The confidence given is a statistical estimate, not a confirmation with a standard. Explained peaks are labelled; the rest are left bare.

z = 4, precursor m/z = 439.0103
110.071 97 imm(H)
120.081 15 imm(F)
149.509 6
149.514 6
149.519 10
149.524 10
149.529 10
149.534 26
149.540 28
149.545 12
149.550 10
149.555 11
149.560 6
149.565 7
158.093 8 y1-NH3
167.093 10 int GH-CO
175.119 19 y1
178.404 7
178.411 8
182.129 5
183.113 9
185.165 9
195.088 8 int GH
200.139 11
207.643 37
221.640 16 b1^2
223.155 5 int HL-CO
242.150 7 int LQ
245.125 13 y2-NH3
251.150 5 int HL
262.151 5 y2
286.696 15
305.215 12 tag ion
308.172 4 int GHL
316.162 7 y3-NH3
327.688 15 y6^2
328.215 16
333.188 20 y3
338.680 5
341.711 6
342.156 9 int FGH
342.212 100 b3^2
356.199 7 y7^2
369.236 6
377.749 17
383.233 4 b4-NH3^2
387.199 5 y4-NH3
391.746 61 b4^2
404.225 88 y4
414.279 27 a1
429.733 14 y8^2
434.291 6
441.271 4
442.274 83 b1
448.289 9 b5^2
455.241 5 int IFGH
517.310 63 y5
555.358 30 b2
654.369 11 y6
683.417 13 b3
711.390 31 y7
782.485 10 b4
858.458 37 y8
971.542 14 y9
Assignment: [TMTpro]-HLQVIFGHLAASR, 99%
Mods: a TMTpro tag on the N-terminus; Calculated monoisotopic mass: 1752.0120 Da; Intensity explained: 74%; Cleavages seen: 12 of 12; Order not shown by the fragments: none

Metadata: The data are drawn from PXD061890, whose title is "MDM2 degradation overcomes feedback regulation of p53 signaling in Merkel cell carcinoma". Sample origin: Homo sapiens. Proteins were subjected to digestion with trypsin. Precursors were fragmented using HCD; instrument: Orbitrap Fusion Lumos.